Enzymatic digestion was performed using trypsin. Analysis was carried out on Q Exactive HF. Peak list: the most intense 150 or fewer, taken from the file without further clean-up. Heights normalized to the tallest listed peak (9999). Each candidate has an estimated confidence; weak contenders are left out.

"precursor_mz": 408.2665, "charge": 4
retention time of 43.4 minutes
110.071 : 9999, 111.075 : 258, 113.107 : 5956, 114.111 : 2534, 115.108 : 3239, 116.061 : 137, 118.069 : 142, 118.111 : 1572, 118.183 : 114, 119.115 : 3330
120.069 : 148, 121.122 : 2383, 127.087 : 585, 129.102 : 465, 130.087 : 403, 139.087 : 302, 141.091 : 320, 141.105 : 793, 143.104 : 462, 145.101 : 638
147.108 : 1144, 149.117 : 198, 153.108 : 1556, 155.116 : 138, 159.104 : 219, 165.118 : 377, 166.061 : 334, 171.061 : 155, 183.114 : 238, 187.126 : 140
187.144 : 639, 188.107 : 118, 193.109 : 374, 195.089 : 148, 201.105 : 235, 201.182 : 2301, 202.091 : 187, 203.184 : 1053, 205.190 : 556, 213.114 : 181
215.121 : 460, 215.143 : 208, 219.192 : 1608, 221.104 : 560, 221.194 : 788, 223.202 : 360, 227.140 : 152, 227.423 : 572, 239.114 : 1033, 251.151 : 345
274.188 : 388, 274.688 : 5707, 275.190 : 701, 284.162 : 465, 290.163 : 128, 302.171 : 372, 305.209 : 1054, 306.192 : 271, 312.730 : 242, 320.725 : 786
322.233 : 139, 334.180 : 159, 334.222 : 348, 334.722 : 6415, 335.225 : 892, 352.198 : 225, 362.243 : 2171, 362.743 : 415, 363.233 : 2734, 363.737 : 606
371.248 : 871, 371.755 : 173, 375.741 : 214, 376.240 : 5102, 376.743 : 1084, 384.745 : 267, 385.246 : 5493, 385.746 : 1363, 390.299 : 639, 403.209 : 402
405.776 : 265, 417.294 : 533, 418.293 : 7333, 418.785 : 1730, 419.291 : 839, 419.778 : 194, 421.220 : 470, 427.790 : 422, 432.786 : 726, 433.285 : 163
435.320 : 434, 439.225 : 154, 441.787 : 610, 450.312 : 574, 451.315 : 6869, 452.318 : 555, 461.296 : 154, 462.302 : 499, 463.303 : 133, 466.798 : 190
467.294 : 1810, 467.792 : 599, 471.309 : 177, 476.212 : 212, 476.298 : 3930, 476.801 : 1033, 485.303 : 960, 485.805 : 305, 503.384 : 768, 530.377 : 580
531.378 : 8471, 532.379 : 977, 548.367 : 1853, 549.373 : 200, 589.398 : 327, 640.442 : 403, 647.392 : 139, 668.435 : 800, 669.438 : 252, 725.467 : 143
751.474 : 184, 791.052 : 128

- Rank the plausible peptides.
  {"(+304.21)-LIHTLSLPK(+304.21)": "very high"}

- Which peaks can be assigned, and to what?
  [(451.315, "y1"), (548.367, "y2"), (274.688, "y2++"), (418.293, "b1"), (531.378, "b2"), (668.435, "b3"), (334.722, "b3++"), (385.246, "b4++"), (441.787, "b5++"), (485.303, "b6++"), (751.474, "b4-H2O"), (376.240, "b4-H2O++"), (432.786, "b5-H2O++"), (476.298, "b6-H2O++"), (390.299, "a1"), (503.384, "a2"), (640.442, "a3"), (221.104, "int. HT-H2O"), (239.114, "int. HT"), (251.151, "int. IH"), (302.171, "int. TLS"), (352.198, "int. IHT"), (439.225, "int. HTLS"), (110.071, "immonium H"), (305.209, "cleaved tag"), (113.107, "tag reporter"), (114.111, "tag reporter"), (115.108, "tag reporter"), (118.111, "tag reporter"), (119.115, "tag reporter"), (121.122, "tag reporter"), (111.075, "immonium H isotope"), (275.190, "y2++ isotope"), (335.225, "b3++ isotope"), (376.743, "b4-H2O++ isotope"), (385.746, "b4++ isotope"), (433.285, "b5-H2O++ isotope"), (452.318, "y1 isotope"), (476.801, "b6-H2O++ isotope"), (485.805, "b6++ isotope"), (532.379, "b2 isotope"), (549.373, "y2 isotope"), (669.438, "b3 isotope")]

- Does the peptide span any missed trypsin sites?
  No, none.

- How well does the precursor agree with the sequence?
  Calculation gives m/z 408.2682, hence an error of -4.3 ppm.

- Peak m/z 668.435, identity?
  Assignment for m/z 668.435: b3, i.e. the first 3 residues (LIH), charge 1+.

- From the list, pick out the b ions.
  b1, b2, b3, b4, b5 and b6.